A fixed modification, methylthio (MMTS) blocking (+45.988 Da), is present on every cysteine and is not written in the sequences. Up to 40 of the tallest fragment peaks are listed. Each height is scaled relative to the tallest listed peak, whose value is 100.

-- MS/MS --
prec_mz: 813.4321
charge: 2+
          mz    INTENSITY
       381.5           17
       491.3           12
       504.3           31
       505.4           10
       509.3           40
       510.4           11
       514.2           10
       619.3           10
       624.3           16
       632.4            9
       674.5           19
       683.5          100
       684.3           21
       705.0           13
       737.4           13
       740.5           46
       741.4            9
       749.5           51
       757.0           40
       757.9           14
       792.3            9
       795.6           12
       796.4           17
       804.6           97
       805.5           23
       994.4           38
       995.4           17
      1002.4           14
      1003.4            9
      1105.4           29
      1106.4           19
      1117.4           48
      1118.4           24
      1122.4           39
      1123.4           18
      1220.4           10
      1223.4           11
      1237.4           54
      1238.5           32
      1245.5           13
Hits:
1) IFKDQGEALDKYAK (99%)
Modified residues: none; Species: Bemisia tabaci; Order taken from the database: G6-A8
Assigned peaks: 491.3 y4-H2O, 504.3 b4, 505.4 b4 isotope, 509.3 y4, 510.4 y4 isotope, 619.3 y11^2, 624.3 y5, 632.4 b5, 683.5 y12^2, 705.0 b12^2, 737.4 y6, 740.5 b13^2, 757.0 y13^2, 804.6 precursor-H2O^2, 994.4 y9, 995.4 y9 isotope, 1002.4 b9, 1003.4 b9 isotope, 1105.4 y10-NH3, 1106.4 y10-NH3 isotope, 1117.4 b10, 1118.4 b10 isotope, 1122.4 y10, 1123.4 y10 isotope, 1220.4 y11-NH3, 1237.4 y11, 1238.5 y11 isotope, 1245.5 b11

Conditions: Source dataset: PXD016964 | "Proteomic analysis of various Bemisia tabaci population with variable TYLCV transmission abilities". Sample: Bemisia tabaci. Sample details: material: whole adult insects; medium: cotton seedlings. The peptides come from proteins digested with trypsin. Analysis was carried out on LTQ Orbitrap Velos. Fragment masses are of low resolution, good to about 0.5 m/z.